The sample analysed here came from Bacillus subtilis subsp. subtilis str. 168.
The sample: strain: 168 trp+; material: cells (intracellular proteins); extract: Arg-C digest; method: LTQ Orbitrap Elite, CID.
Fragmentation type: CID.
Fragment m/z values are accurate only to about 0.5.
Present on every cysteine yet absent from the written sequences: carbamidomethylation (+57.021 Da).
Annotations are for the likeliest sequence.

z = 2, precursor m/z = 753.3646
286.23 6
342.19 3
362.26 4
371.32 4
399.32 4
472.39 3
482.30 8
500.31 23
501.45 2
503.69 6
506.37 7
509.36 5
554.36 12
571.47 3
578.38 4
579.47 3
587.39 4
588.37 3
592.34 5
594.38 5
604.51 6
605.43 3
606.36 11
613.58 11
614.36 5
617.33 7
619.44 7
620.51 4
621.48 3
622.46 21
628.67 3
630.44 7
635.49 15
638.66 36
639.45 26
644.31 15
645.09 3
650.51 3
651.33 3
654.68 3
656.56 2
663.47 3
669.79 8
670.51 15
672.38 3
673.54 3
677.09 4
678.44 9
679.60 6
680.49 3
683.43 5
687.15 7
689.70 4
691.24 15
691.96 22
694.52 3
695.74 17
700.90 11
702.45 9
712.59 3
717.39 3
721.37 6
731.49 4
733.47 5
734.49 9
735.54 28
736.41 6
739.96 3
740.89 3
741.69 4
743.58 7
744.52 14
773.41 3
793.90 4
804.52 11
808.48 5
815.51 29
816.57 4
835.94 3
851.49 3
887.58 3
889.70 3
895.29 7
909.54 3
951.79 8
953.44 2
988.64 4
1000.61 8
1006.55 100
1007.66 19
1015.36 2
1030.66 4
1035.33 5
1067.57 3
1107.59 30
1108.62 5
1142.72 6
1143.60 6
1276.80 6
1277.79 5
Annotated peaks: 286.23 [b3]; 371.32 [a4]; 399.32 [b4]; 472.39 [a5]; 482.30 [b5-H2O]; 500.31 [b5]; 501.45 [b5 iso1]; 554.36 [y10²⁺]; 606.36 [y5]; 670.51 [a7]; 721.37 [y6]; 744.52 [precursor-H2O²⁺]; 808.48 [y7]; 909.54 [y8]; 1006.55 [y9]; 1007.66 [y9 iso1]; 1107.59 [y10]; 1108.62 [y10 iso1]
Potential peptides:
1. DLGLTPTSDGNM[+15.9949]IR 0.99
Modifications: oxidation on M12 | Formula: C61H104N18O24S | Calculated monoisotopic mass: 1504.7192 Da | Explained intensity: 32% | Backbone bonds with an ion: 7 of 13 | Source protein: Ribosome-recycling factor (frr, P81101) | Measured neutral mass: 1504.715 Da | Peptide ends: one end was not made by the enzyme | Order not fixed by the main ion series: D1-G3, G10-R14